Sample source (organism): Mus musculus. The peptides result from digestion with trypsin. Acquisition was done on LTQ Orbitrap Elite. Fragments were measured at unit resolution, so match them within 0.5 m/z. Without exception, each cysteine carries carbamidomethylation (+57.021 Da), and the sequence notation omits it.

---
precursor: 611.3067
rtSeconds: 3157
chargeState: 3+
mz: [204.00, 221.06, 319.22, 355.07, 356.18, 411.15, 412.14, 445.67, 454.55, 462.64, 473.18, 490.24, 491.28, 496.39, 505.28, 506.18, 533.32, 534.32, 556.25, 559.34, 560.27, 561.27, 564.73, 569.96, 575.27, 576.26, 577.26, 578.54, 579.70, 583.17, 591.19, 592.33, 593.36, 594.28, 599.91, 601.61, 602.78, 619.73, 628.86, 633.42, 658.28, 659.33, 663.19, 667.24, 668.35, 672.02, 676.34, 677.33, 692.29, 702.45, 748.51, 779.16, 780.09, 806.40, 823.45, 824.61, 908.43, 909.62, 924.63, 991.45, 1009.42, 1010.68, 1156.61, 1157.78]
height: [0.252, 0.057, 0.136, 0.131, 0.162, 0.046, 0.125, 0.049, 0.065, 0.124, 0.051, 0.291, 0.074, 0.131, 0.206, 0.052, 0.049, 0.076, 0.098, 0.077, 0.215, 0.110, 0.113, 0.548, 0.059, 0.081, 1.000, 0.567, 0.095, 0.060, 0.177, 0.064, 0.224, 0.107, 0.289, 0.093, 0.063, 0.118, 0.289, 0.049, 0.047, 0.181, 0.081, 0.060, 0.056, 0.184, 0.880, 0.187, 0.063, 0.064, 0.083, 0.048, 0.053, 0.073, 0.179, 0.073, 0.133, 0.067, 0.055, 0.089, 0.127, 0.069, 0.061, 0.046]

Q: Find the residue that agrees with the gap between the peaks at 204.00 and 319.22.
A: Gap 115.22: aspartate (D), residue mass 115.03.

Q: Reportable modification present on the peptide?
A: The answer is yes: carbamylation on K13.

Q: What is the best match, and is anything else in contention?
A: CLHPLASETFVSK[Carbamyl]DGK (fairly high, 90%)

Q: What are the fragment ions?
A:
204.00 y2+
319.22 y3+
411.15 b3+
412.14 y7++
445.67 b8-H2O++
462.64 y8++
473.18 y4-NH3+
490.24 y4+
491.28 y4+ 13C
496.39 b9-H2O++
505.28 b9++ or b13+++
559.34 y5-H2O+
560.27 y5-NH3+
569.96 b10-H2O++
577.26 y5+
578.54 b10++
658.28 y6-H2O+
659.33 y6-NH3+
672.02 b12++
676.34 y6+
677.33 y6+ 13C
692.29 b6+
702.45 y13-H2O++
748.51 b13-H2O++
780.09 y14++
823.45 y7+
824.61 y7+ 13C
908.43 b8+
909.62 b8+ 13C
991.45 b9-H2O+
1009.42 b9+
1156.61 b10+
1157.78 b10+ 13C

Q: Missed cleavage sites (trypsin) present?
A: None.

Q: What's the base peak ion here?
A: The signal at m/z 577.26 is annotated y5+: the last 5 residues (SKDGK), charge 1+.